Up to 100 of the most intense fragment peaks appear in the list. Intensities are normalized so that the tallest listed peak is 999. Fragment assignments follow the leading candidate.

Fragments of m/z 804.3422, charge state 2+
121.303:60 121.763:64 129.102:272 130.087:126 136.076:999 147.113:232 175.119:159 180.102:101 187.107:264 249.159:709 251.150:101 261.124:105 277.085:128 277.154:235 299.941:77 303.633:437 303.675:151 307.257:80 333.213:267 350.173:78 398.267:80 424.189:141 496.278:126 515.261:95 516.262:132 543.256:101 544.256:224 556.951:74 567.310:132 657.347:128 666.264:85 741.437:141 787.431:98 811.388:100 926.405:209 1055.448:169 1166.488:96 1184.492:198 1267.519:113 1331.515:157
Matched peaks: 129.10 -> y1-H2O, 130.09 -> y1-NH3, 136.08 -> imm Y, 147.11 -> y1, 249.16 -> a2, 261.12 -> int(LM[Oxidation]), 277.09 -> int(M[Oxidation]E), 277.15 -> b2, 333.21 -> y2, 350.17 -> int(YK[Carboxymethyl]), 424.19 -> b3, 496.28 -> y3, 567.31 -> y4, 666.26 -> y10^2+, 811.39 -> y6, 926.41 -> y7, 1055.45 -> y8, 1166.49 -> y9-H2O, 1184.49 -> y9, 1331.52 -> y10
Peptide matches:
- YLM[Oxidation]EEDEDAYK[Carboxymethyl]K, 75%
Measured neutral mass: 1606.670 Da

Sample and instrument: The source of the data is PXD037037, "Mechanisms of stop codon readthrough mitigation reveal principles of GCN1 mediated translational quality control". Species listed for the study: Caenorhabditis elegans and Homo sapiens. Worm lysates were used for GFP-Trap or UV-crosslinked biotinylated-probe mRNA pull-down. Bound proteins were digested on-bead with the iST kit (trypsin) and measured label-free on a Q Exactive HF. Protease: trypsin. MS2 spectra: HCD, acquired on Q Exactive HF.